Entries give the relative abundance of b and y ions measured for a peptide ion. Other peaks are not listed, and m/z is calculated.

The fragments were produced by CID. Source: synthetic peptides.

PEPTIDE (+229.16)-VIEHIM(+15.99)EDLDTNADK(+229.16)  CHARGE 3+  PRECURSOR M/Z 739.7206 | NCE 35
mz:329.239 ab:35 [b1+]; mz:354.716 ab:158 [b4++]; mz:376.276 ab:474 [y1+]; mz:411.258 ab:88 [b5++]; mz:442.323 ab:70 [b2+]
mz:484.775 ab:281 [b6++]; mz:491.303 ab:386 [y2+]; mz:549.297 ab:175 [b7++]; mz:560.788 ab:35 [y8++]; mz:562.340 ab:351 [y3+]
mz:571.365 ab:140 [b3+]; mz:606.810 ab:790 [b8++]; mz:625.309 ab:70 [y9++]; mz:663.352 ab:509 [b9++]; mz:676.383 ab:368 [y4+]
mz:698.827 ab:88 [y10++]; mz:708.424 ab:404 [b4+]; mz:720.866 ab:1000 [b10++]; mz:755.369 ab:88 [y11++]; mz:771.390 ab:228 [b11++]
mz:777.430 ab:368 [y5+]; mz:821.508 ab:263 [b5+]; mz:823.898 ab:53 [y12++]; mz:828.411 ab:333 [b12++]; mz:863.930 ab:438 [b13++]
mz:888.420 ab:18 [y13++]; mz:892.457 ab:386 [y6+]; mz:921.443 ab:351 [b14++]; mz:944.962 ab:35 [y14++]; mz:968.544 ab:53 [b6+]
mz:1005.541 ab:175 [y7+]; mz:1097.586 ab:35 [b7+]; mz:1120.568 ab:88 [y8+]; mz:1212.613 ab:18 [b8+]; mz:1249.611 ab:88 [y9+]
mz:1325.697 ab:18 [b9+]; mz:1396.646 ab:35 [y10+]

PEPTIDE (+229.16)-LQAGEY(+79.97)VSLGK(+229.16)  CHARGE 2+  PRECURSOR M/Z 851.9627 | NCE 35
mz:343.254 ab:500 [b1+]; mz:376.276 ab:460 [y1+]; mz:433.297 ab:690 [y2+]; mz:471.313 ab:1000 [b2+]; mz:542.350 ab:640 [b3+]
mz:546.381 ab:250 [y3+]; mz:599.371 ab:210 [b4+]; mz:616.810 ab:30 [y9++]; mz:633.413 ab:650 [y4+]; mz:680.839 ab:30 [y10++]
mz:728.414 ab:480 [b5+]; mz:732.482 ab:280 [y5+]; mz:971.444 ab:200 [b6+]; mz:975.511 ab:280 [y6+]; mz:1070.512 ab:370 [b7+]
mz:1104.554 ab:50 [y7+]; mz:1157.544 ab:80 [b8+]; mz:1161.575 ab:840 [y8+]; mz:1232.613 ab:670 [y9+]; mz:1270.628 ab:160 [b9+]
mz:1327.650 ab:210 [b10+]; mz:1360.671 ab:60 [y10+]

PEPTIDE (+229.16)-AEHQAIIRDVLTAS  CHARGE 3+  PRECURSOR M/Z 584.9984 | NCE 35
mz:177.087 ab:61 [y2+]; mz:278.135 ab:61 [y3+]; mz:348.187 ab:394 [b4++]; mz:383.706 ab:455 [b5++]; mz:391.219 ab:61 [y4+]
mz:430.250 ab:61 [b2+]; mz:440.248 ab:242 [b6++]; mz:496.790 ab:91 [b7++]; mz:567.309 ab:303 [b3+]; mz:574.841 ab:30 [b8++]
mz:632.354 ab:212 [b9++]; mz:681.888 ab:364 [b10++]; mz:738.430 ab:1000 [b11++]; mz:761.415 ab:61 [y7+]; mz:766.405 ab:91 [b5+]
mz:788.954 ab:818 [b12++]; mz:824.473 ab:303 [b13++]; mz:874.499 ab:121 [y8+]; mz:987.583 ab:91 [y9+]; mz:1058.620 ab:91 [y10+]

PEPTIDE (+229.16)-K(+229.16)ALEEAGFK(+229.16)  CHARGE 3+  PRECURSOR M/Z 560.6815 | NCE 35
mz:188.642 ab:11 [y1++]; mz:294.218 ab:89 [b1++]; mz:329.736 ab:167 [b2++]; mz:376.276 ab:256 [y1+]; mz:386.278 ab:278 [b3++]
mz:450.800 ab:633 [b4++]; mz:515.321 ab:1000 [b5++]; mz:523.344 ab:167 [y2+]; mz:550.839 ab:567 [b6++]; mz:579.350 ab:333 [b7++]
mz:580.366 ab:489 [y3+]; mz:587.428 ab:44 [b1+]; mz:651.403 ab:389 [y4+]; mz:652.884 ab:167 [b8++]; mz:658.465 ab:33 [b2+]
mz:771.549 ab:33 [b3+]; mz:780.445 ab:244 [y5+]; mz:900.592 ab:44 [b4+]; mz:909.488 ab:178 [y6+]; mz:1022.572 ab:44 [y7+]
mz:1029.635 ab:44 [b5+]; mz:1093.609 ab:56 [y8+]; mz:1100.672 ab:22 [b6+]; mz:1157.693 ab:22 [b7+]; mz:1304.761 ab:22 [b8+]

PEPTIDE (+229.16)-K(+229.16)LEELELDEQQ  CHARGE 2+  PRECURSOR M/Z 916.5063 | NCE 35
mz:536.344 ab:60 [b5++]; mz:587.428 ab:60 [b1+]; mz:600.866 ab:220 [b6++]; mz:632.289 ab:20 [y5+]; mz:657.408 ab:110 [b7++]
mz:700.512 ab:30 [b2+]; mz:714.921 ab:1000 [b8++]; mz:761.331 ab:20 [y6+]; mz:779.442 ab:230 [b9++]; mz:829.555 ab:160 [b3+]
mz:843.472 ab:600 [b10++]; mz:874.415 ab:30 [y7+]; mz:958.597 ab:70 [b4+]; mz:1003.458 ab:10 [y8+]; mz:1071.681 ab:80 [b5+]
mz:1200.724 ab:100 [b6+]; mz:1313.808 ab:70 [b7+]; mz:1428.835 ab:70 [b8+]; mz:1557.878 ab:60 [b9+]

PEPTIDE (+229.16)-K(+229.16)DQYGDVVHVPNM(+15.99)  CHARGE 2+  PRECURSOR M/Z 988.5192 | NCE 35
mz:377.149 ab:210 [y3+]; mz:476.217 ab:30 [y4+]; mz:583.316 ab:70 [b6++]; mz:587.428 ab:30 [b1+]; mz:613.276 ab:40 [y5+]
mz:632.851 ab:30 [b7++]; mz:682.385 ab:200 [b8++]; mz:702.455 ab:150 [b2+]; mz:712.345 ab:20 [y6+]; mz:750.914 ab:1000 [b9++]
mz:811.413 ab:40 [y7+]; mz:830.514 ab:20 [b3+]; mz:848.975 ab:30 [b11++]; mz:905.996 ab:20 [b12++]; mz:926.440 ab:120 [y8+]
mz:1165.625 ab:90 [b6+]; mz:1264.694 ab:30 [b7+]; mz:1363.762 ab:90 [b8+]; mz:1500.821 ab:50 [b9+]; mz:1599.890 ab:140 [b10+]

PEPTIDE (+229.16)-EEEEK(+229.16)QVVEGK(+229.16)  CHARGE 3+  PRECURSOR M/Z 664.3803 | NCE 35
mz:331.208 ab:40 [y4++]; mz:359.213 ab:100 [b1+]; mz:376.276 ab:70 [y1+]; mz:433.297 ab:550 [y2+]; mz:488.255 ab:130 [b2+]
mz:552.303 ab:110 [b5++]; mz:562.340 ab:420 [y3+]; mz:616.332 ab:1000 [b6++]; mz:617.298 ab:460 [b3+]; mz:623.400 ab:420 [y7++]
mz:665.866 ab:80 [b7++]; mz:687.922 ab:190 [y8++]; mz:715.401 ab:520 [b8++]; mz:746.341 ab:160 [b4+]; mz:752.443 ab:210 [y9++]
mz:760.477 ab:170 [y5+]; mz:779.922 ab:500 [b9++]; mz:808.433 ab:70 [b10++]; mz:816.964 ab:240 [y10++]; mz:888.535 ab:70 [y6+]
mz:1103.599 ab:20 [b5+]; mz:1330.725 ab:20 [b7+]

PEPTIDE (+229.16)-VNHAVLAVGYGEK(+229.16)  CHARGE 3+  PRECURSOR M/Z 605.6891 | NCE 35
mz:290.674 ab:20 [b3++]; mz:326.192 ab:90 [b4++]; mz:329.239 ab:30 [b1+]; mz:363.205 ab:10 [y4++]; mz:375.727 ab:130 [b5++]
mz:376.276 ab:440 [y1+]; mz:391.716 ab:10 [y5++]; mz:432.269 ab:380 [b6++]; mz:441.250 ab:60 [y6++]; mz:443.282 ab:10 [b2+]
mz:467.787 ab:940 [b7++]; mz:505.318 ab:290 [y2+]; mz:517.321 ab:1000 [b8++]; mz:533.311 ab:40 [y8++]; mz:545.832 ab:970 [b9++]
mz:562.340 ab:710 [y3+]; mz:580.340 ab:40 [b3+]; mz:582.845 ab:60 [y9++]; mz:627.364 ab:690 [b10++]; mz:651.378 ab:30 [b4+]
mz:655.875 ab:590 [b11++]; mz:686.893 ab:20 [y11++]; mz:725.403 ab:380 [y4+]; mz:750.446 ab:50 [b5+]; mz:782.425 ab:710 [y5+]
mz:863.530 ab:20 [b6+]; mz:881.493 ab:140 [y6+]; mz:934.567 ab:30 [b7+]; mz:952.530 ab:60 [y7+]; mz:1065.614 ab:20 [y8+]
mz:1090.657 ab:10 [b9+]

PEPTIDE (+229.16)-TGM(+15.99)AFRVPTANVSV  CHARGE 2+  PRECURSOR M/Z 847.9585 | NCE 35
mz:331.218 ab:53 [b1+]; mz:388.239 ab:21 [b2+]; mz:504.779 ab:21 [b7++]; mz:535.275 ab:42 [b3+]; mz:553.305 ab:11 [b8++]
mz:590.314 ab:11 [y6+]; mz:603.829 ab:42 [b9++]; mz:606.312 ab:42 [b4+]; mz:639.347 ab:74 [b10++]; mz:654.342 ab:11 [y12++]
mz:682.853 ab:32 [y13++]; mz:687.367 ab:274 [y7+]; mz:696.369 ab:1000 [b11++]; mz:745.903 ab:1000 [b12++]; mz:753.380 ab:84 [b5+]
mz:786.436 ab:74 [y8+]; mz:789.419 ab:737 [b13++]; mz:909.481 ab:84 [b6+]; mz:942.537 ab:74 [y9+]; mz:1008.550 ab:179 [b7+]
mz:1089.605 ab:95 [y10+]; mz:1105.603 ab:11 [b8+]; mz:1160.642 ab:84 [y11+]; mz:1206.650 ab:21 [b9+]; mz:1277.687 ab:53 [b10+]
mz:1307.678 ab:11 [y12+]; mz:1364.699 ab:53 [y13+]; mz:1391.730 ab:32 [b11+]; mz:1490.799 ab:11 [b12+]

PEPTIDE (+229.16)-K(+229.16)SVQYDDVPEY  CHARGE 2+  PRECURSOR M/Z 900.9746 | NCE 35
mz:408.177 ab:160 [y3+]; mz:507.245 ab:30 [y4+]; mz:532.829 ab:20 [b5++]; mz:587.428 ab:20 [b1+]; mz:590.342 ab:200 [b6++]
mz:647.856 ab:1000 [b7++]; mz:674.460 ab:10 [b2+]; mz:697.390 ab:570 [b8++]; mz:745.916 ab:40 [b9++]; mz:773.529 ab:20 [b3+]
mz:810.438 ab:240 [b10++]; mz:1064.651 ab:20 [b5+]; mz:1179.677 ab:40 [b6+]; mz:1294.704 ab:130 [b7+]; mz:1393.773 ab:440 [b8+]

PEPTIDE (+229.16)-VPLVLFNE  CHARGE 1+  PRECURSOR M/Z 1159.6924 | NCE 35
mz:329.239 ab:100 [b1+]; mz:409.172 ab:10 [y3+]; mz:426.291 ab:30 [b2+]; mz:522.256 ab:50 [y4+]; mz:539.375 ab:320 [b3+]
mz:621.324 ab:30 [y5+]; mz:638.444 ab:810 [b4+]; mz:751.528 ab:940 [b5+]; mz:831.461 ab:1000 [y7+]; mz:898.596 ab:800 [b6+]
mz:1012.639 ab:540 [b7+]

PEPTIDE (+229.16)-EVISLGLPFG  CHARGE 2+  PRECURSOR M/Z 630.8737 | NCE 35
mz:223.108 ab:20 [y2+]; mz:320.160 ab:670 [y3+]; mz:433.245 ab:20 [y4+]; mz:490.266 ab:40 [y5+]; mz:571.365 ab:30 [b3+]
mz:603.350 ab:50 [y6+]; mz:658.397 ab:30 [b4+]; mz:690.382 ab:30 [y7+]; mz:771.481 ab:60 [b5+]; mz:828.503 ab:30 [b6+]
mz:941.587 ab:1000 [b7+]

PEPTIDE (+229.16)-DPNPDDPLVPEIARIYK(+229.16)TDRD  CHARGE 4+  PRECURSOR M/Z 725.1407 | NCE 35
mz:290.146 ab:30 [y2+]; mz:345.197 ab:60 [b1+]; mz:442.250 ab:30 [b2+]; mz:493.954 ab:30 [y10+++]; mz:556.293 ab:180 [b3+]
mz:569.319 ab:170 [y12+++]; mz:570.317 ab:40 [y7++]; mz:602.342 ab:50 [y13+++]; mz:672.388 ab:1000 [y15+++]; mz:683.886 ab:10 [y9++]
mz:710.730 ab:80 [y16+++]; mz:740.428 ab:20 [y10++]; mz:768.373 ab:70 [b5+]; mz:781.423 ab:50 [y18+++]; mz:804.949 ab:10 [y11++]
mz:851.789 ab:80 [y20+++]; mz:853.475 ab:840 [y12++]; mz:863.478 ab:50 [y5+]; mz:870.139 ab:120 [b19+++]; mz:883.399 ab:370 [b6+]
mz:903.010 ab:150 [y13++]; mz:959.552 ab:60 [y14++]; mz:1008.078 ab:260 [y15++]; mz:1065.591 ab:70 [y16++]; mz:1093.536 ab:40 [b8+]
mz:1123.105 ab:10 [y17++]; mz:1171.631 ab:10 [y18++]; mz:1192.605 ab:20 [b9+]

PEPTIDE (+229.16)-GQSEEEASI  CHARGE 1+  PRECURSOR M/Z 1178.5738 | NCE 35
mz:415.250 ab:60 [b2+]; mz:502.282 ab:60 [b3+]; mz:631.325 ab:240 [b4+]; mz:760.367 ab:410 [b5+]; mz:889.410 ab:1000 [b6+]
mz:960.447 ab:900 [b7+]; mz:1047.479 ab:630 [b8+]